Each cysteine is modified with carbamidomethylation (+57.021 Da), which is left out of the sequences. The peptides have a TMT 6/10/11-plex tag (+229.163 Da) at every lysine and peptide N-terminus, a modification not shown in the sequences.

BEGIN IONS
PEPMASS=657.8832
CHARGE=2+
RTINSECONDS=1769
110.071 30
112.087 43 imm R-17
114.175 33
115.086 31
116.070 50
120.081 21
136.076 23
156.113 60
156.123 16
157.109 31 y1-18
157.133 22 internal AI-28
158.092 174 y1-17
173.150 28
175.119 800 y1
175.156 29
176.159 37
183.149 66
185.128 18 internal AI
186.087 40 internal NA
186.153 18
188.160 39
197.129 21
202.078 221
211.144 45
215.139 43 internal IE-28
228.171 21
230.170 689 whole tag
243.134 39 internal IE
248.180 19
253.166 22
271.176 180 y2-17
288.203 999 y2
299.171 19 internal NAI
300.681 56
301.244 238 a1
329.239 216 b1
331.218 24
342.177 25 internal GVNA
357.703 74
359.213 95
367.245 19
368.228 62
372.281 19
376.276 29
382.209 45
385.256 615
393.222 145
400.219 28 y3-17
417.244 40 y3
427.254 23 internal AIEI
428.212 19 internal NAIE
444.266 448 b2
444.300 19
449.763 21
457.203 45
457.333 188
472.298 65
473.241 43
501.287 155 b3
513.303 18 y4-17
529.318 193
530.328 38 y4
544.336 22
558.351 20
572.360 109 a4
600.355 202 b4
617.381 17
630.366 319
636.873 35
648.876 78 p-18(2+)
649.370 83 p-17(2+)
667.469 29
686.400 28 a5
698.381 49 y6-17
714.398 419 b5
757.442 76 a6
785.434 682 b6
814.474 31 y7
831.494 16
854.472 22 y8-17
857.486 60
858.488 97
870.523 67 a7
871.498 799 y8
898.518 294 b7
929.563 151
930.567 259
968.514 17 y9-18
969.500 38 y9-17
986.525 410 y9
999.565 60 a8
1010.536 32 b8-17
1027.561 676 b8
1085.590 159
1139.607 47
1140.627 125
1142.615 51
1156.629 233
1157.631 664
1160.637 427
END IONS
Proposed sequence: VN(+0.98)GVNAIEIR
Confidence: 99%
Alternatives: n/a
Molecular formula: C54[13C]4H100N15[15N]O18
Error: +0.9 ppm
Cleavages seen: 9 of 9
Residues whose order the peaks leave open: none

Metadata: The sample under study is from Chryseobacterium sp. P567. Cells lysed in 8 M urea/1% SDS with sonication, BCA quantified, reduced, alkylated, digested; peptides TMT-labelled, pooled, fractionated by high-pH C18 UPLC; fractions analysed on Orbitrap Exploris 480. Proteolytic enzyme: trypsin. Instrument and fragmentation method: Orbitrap Exploris 480, HCD.